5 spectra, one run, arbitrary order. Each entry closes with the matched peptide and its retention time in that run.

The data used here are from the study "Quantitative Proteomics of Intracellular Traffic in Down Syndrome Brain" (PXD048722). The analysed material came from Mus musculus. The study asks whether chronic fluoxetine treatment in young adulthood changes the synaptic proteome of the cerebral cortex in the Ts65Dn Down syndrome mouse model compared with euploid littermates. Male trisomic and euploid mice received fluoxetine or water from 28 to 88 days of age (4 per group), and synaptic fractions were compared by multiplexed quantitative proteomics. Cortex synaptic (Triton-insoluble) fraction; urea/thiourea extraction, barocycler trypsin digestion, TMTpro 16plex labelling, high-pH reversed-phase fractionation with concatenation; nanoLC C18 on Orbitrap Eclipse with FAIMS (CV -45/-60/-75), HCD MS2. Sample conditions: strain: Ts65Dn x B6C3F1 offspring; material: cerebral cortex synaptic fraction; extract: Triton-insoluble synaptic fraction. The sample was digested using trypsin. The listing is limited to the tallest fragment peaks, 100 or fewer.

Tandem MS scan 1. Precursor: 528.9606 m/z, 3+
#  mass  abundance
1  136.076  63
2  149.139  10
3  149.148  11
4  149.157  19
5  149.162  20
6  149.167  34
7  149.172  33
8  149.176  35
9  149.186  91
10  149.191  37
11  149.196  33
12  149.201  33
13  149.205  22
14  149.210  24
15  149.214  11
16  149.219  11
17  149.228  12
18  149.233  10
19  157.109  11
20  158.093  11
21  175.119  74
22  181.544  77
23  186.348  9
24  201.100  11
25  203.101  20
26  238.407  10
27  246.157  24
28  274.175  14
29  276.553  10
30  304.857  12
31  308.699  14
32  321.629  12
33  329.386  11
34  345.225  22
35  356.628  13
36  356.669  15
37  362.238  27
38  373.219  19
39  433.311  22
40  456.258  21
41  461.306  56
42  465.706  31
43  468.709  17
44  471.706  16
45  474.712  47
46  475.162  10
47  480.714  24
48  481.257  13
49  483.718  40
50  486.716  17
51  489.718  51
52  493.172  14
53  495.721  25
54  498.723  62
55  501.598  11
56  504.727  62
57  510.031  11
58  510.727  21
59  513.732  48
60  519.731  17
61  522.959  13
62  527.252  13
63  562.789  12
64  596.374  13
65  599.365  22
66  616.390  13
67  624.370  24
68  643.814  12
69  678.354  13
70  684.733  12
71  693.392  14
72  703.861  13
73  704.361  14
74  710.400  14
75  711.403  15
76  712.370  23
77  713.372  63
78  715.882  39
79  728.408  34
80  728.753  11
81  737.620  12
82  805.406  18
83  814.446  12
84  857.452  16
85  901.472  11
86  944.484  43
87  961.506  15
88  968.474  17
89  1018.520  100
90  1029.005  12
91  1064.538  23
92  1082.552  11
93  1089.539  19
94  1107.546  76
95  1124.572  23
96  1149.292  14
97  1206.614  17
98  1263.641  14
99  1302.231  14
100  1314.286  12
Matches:
1. [+304.2071]-GVYSEETLRAR, probability 0.99
Peak labels: 175.119 y1, 246.157 y2, 616.390 y5, 308.699 y5^2, 373.219 y6^2, 961.506 y8, 481.257 y8^2, 1124.572 y9, 562.789 y9^2, 362.238 b1, 461.306 b2, 624.370 b3, 711.403 b4, 157.109 y1-H2O, 158.093 y1-NH3, 599.365 y5-NH3, 728.408 y6-NH3, 857.452 y7-NH3, 944.484 y8-NH3, 1107.546 y9-NH3, 1206.614 y10-NH3, 693.392 b4-H2O, 433.311 a2, 596.374 a3, 522.959 p-H2O^3, 136.076 imm. Y
RT: 61.8 min

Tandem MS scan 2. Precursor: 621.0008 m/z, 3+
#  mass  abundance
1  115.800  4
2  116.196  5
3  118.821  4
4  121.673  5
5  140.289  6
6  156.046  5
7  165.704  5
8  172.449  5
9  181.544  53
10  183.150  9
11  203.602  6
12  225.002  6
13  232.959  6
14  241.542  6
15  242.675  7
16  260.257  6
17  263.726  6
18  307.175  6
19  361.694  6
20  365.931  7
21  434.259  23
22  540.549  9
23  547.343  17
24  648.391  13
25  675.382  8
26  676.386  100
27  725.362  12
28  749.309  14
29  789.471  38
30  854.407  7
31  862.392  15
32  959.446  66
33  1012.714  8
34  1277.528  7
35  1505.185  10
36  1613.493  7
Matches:
1. [+304.2071]-EIEIIPLQRDDES, probability 0.99
Peak labels: 749.309 y6, 862.392 y7, 959.446 y8, 434.259 b1, 547.343 b2, 676.386 b3, 789.471 b4, 648.391 a3, 725.362 internal-PLQRDD
RT: 150.3 min

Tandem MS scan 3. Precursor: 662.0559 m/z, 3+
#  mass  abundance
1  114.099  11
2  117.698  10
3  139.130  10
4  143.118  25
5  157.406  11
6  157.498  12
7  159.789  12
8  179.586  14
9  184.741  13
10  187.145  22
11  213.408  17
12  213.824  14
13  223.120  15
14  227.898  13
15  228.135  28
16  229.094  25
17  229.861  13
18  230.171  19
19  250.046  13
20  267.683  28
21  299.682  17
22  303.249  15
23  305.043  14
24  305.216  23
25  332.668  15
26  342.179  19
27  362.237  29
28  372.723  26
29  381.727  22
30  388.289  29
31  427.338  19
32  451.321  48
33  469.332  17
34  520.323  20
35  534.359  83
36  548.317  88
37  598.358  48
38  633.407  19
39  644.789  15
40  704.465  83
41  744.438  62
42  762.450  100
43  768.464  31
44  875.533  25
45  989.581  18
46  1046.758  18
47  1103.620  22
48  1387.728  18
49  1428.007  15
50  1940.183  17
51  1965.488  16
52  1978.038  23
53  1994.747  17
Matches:
1. [+304.2071]-GWLTINNIGIM[+15.9949]K[+304.2071], probability 0.99
Peak labels: 451.321 y1, 598.358 y2, 299.682 y2^2, 768.464 y4, 362.237 b1, 548.317 b2, 762.450 b4, 875.533 b5, 989.581 b6, 1103.620 b7, 534.359 y2-CH4SO, 267.683 y2-CH4SO^2, 704.465 y4-CH4SO, 744.438 b4-H2O, 520.323 a2, 633.407 a3, 342.179 internal-INN, 305.216 whole tag
RT: 164.9 min

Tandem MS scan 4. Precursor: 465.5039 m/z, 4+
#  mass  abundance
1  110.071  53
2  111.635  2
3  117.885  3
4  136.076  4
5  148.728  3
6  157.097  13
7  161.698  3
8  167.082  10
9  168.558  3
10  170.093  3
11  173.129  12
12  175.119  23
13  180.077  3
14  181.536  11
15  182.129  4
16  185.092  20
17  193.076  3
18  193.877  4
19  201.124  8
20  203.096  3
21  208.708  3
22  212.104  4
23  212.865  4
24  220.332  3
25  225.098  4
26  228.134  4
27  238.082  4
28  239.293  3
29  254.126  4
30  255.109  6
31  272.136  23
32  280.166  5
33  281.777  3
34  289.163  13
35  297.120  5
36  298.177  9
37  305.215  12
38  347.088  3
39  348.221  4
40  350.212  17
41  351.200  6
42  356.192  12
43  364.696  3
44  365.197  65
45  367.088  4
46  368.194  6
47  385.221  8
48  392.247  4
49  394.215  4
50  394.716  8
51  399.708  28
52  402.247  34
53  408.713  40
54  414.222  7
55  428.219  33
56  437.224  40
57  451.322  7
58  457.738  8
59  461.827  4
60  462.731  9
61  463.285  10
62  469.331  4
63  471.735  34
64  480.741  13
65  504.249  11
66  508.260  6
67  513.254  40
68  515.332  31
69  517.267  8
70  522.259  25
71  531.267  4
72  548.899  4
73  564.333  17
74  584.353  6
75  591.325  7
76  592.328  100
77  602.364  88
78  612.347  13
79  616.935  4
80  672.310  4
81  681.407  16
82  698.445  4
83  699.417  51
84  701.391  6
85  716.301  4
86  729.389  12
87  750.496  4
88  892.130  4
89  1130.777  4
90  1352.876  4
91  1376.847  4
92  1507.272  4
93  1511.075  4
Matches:
1. [+304.2071]-GTEHSGSTVPSILNR, probability 0.99
Peak labels: 175.119 y1, 289.163 y2, 402.247 y3, 515.332 y4, 602.364 y5, 699.417 y6, 350.212 y6^2, 463.285 b2, 592.328 b3, 729.389 b4, 365.197 b4^2, 408.713 b5^2, 437.224 b6^2, 480.741 b7^2, 531.267 b8^2, 272.136 y2-NH3, 385.221 y3-NH3, 584.353 y5-H2O, 681.407 y6-H2O, 356.192 b4-H2O^2, 399.708 b5-H2O^2, 428.219 b6-H2O^2, 471.735 b7-H2O^2, 522.259 b8-H2O^2, 564.333 a3, 701.391 a4, 157.097 internal-PS-CO, 167.082 internal-PS-H2O, 173.129 internal-TV-CO, 185.092 internal-PS, 201.124 internal-TV, 225.098 internal-HS, 228.134 internal-LN, 280.166 internal-TVP-H2O, 298.177 internal-TVP, 110.071 imm. H, 305.215 whole tag
RT: 78.1 min

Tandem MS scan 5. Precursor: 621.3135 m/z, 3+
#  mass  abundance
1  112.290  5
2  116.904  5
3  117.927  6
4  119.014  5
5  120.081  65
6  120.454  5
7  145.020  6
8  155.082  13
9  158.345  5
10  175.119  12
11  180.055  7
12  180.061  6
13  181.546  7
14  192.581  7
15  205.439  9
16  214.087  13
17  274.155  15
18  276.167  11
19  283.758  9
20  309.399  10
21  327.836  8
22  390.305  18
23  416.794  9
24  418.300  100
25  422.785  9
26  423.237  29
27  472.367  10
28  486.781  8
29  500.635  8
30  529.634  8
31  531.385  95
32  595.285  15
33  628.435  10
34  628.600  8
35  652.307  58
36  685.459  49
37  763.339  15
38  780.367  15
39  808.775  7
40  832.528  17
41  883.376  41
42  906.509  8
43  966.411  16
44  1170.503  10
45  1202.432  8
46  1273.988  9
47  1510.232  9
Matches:
1. [+304.2071]-IIPGFM[+15.9949]CQGGDFTR, probability 0.99
Peak labels: 175.119 y1, 276.167 y2, 423.237 y3, 595.285 y5, 652.307 y6, 780.367 y7, 883.376 y8, 418.300 b1, 531.385 b2, 628.435 b3, 685.459 b4, 832.528 b5, 763.339 y7-NH3, 966.411 y9-CH4SO, 1170.503 y11-CH4SO, 390.305 a1, 155.082 internal-PG, 120.081 imm. F
RT: 164.8 min